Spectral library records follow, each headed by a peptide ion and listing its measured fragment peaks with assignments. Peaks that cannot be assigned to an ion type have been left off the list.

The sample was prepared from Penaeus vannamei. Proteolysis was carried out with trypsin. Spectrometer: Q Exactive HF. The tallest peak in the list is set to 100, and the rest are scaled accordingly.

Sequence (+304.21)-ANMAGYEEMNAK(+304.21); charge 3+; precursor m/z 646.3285
102.055:18 = E immonium
104.053:30 = M immonium
136.076:100 = Y immonium
186.087:4 = int NA
193.097:19 = int GY-CO
221.092:10 = int GY
241.082:10 = int EE-H2O
246.090:6 = int NM
259.092:14 = int EE
265.119:4 = int YE-CO
293.112:12 = int YE
305.209:18 = intact tag
350.133:4 = int GYE
376.245:17 = b1
451.316:71 = y1
490.290:33 = b2
505.320:5 = y2-NH3
522.353:31 = y2
593.339:10 = a3
619.370:13 = y3-NH3
621.330:35 = b3
636.396:39 = y3
692.370:35 = b4
749.390:80 = b5
767.429:17 = y4
879.452:4 = y5-NH3
884.459:10 = a6
896.472:8 = y5
912.456:25 = b6
1025.513:5 = y6
1041.491:25 = b7
1170.537:24 = b8
Posterior probability: 0.99

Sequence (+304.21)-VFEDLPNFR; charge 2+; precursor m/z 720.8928
175.119:20 = y1
376.290:15 = a1
392.145:27 = int FED
404.277:100 = b1
516.259:11 = y4-NH3
533.284:11 = y4
551.345:21 = b2
646.367:51 = y5
680.390:16 = b3
795.416:96 = b4
880.507:11 = a5
908.500:52 = b5
1037.499:21 = y8
1119.591:17 = b7
Posterior probability: 0.99

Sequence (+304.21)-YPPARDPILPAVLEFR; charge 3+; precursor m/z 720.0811
102.055:13 = E immonium
136.076:24 = Y immonium
175.119:28 = y1
183.150:9 = int PI-CO
211.144:8 = int PI
305.162:9 = y2-NH3
305.210:27 = intact tag
322.187:47 = y2
440.279:28 = a1
445.261:7 = b5++
468.274:71 = b1
502.777:33 = b6++
537.276:12 = int PPARD
607.848:9 = b8++
664.387:12 = b9++
748.428:10 = b11++
797.464:9 = y14++
797.956:12 = b12++
831.474:35 = y7
837.475:15 = y15-NH3++
845.987:88 = y15++
846.488:100 = y15++ M+1
927.520:49 = y8-NH3
1154.698:41 = y10
Posterior probability: 0.99